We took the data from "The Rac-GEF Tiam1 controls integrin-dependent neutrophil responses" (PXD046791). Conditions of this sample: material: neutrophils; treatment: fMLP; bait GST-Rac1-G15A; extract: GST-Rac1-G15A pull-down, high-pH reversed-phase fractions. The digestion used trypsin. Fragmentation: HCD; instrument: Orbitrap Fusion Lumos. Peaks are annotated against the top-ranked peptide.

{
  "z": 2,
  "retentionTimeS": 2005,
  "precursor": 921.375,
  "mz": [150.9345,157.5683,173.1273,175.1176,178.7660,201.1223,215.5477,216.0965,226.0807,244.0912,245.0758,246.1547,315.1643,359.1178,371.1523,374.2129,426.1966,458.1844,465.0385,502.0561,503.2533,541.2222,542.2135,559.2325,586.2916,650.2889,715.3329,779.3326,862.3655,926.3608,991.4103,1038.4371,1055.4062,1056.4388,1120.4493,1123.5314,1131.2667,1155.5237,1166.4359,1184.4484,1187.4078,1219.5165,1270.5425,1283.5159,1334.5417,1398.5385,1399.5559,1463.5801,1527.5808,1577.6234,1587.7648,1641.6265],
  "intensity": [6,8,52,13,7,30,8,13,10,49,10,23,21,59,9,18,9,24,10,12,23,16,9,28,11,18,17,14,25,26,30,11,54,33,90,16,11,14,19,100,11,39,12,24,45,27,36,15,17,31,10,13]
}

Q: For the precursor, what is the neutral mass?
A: (m/z − 1.00728) × 2 = 1840.735 Da.

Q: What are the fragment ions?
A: 175.1176 (y(1)), 246.1547 (y(2)), 374.2129 (y(3)), 503.2533 (y(4)), 650.2889 (y(5)), 779.3326 (y(6)), 926.3608 (y(7)), 1055.4062 (y(8)), 1184.4484 (y(9)), 1283.5159 (y(10)), 1398.5385 (y(11)), 1527.5808 (y(12)), 1641.6265 (y(13)), 201.1223 (b(2)), 315.1643 (b(3)), 559.2325 (b(5)), 586.2916 (y(5)-CH4SO), 715.3329 (y(6)-CH4SO), 862.3655 (y(7)-CH4SO), 991.4103 (y(8)-CH4SO), 1120.4493 (y(9)-CH4SO), 1166.4359 (y(9)-H2O), 1219.5165 (y(10)-CH4SO), 1334.5417 (y(11)-CH4SO), 1463.5801 (y(12)-CH4SO), 1577.6234 (y(13)-CH4SO), 426.1966 (b(4)-H2O), 541.2222 (b(5)-H2O), 173.1273 (a(2)), 216.0965 (int(NE-CO)), 226.0807 (int(NE-H2O)), 244.0912 (int(NE)), 245.0758 (int(ED)), 359.1178 (int(NED)), 458.1844 (int(VNED))

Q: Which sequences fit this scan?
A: {"TVNEDVEEM[Oxidation]EM[Oxidation]EQAR": 0.99}

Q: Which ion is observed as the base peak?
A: The identity of the m/z 1184.4484 peak is y(9): the last 9 residues (EEMEMEQAR), charge 1+.

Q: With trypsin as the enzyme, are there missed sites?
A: Missed cleavages: none.

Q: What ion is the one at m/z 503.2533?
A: For m/z 503.2533, the assignment is y(4): the last 4 residues (EQAR), charge 1+.